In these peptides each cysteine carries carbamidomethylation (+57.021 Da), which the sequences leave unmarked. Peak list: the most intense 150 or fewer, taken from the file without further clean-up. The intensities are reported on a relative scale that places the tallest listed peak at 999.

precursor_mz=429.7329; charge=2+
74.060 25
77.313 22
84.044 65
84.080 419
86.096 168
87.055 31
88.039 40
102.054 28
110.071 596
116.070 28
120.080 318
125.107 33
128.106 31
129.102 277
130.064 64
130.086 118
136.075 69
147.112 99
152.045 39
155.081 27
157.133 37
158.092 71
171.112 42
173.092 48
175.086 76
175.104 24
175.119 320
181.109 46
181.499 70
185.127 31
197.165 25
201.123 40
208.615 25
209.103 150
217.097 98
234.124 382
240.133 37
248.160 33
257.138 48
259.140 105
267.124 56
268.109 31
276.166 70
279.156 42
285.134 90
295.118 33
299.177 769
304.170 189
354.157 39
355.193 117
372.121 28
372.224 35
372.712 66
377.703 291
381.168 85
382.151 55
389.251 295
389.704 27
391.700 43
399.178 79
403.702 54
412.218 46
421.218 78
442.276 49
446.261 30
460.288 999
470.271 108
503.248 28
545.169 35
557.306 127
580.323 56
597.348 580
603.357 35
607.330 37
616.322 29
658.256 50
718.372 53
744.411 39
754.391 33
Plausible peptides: {"NFHALTR": "99%"}
Mods: none | Mass error: +0.5 ppm | Bond coverage: 6 of 6 | Neutral mass: 857.451 Da | Order taken from the database: none
Interpreted peaks:
- 175.12: y1
- 276.17: y2
- 389.25: y3
- 460.29: y4
- 597.35: y5
- 299.18: y5^2
- 744.41: y6
- 372.71: y6^2
- 399.18: b3
- 158.09: y1-NH3
- 259.14: y2-NH3
- 372.22: y3-NH3
- 442.28: y4-H2O
- 580.32: y5-NH3
- 381.17: b3-H2O
- 382.15: b3-NH3
- 87.06: a1
- 234.12: a2
- 421.22: prec-NH3^2
- 157.13: int AL-CO
- 181.11: int HA-CO
- 185.13: int AL
- 209.10: int HA
- 257.14: int FH-CO
- 285.13: int FH
- 74.06: imm. T
- 86.10: imm. L/I
- 110.07: imm. H
- 120.08: imm. F

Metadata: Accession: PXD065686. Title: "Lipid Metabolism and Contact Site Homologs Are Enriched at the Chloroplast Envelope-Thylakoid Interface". Sample origin: Lathyrus oleraceus. Experimental condition: material: chloroplast membrane fraction; extract: sucrose gradient membrane fraction, in-gel tryptic digest. The peptides come from proteins digested with trypsin. Run on Orbitrap Eclipse.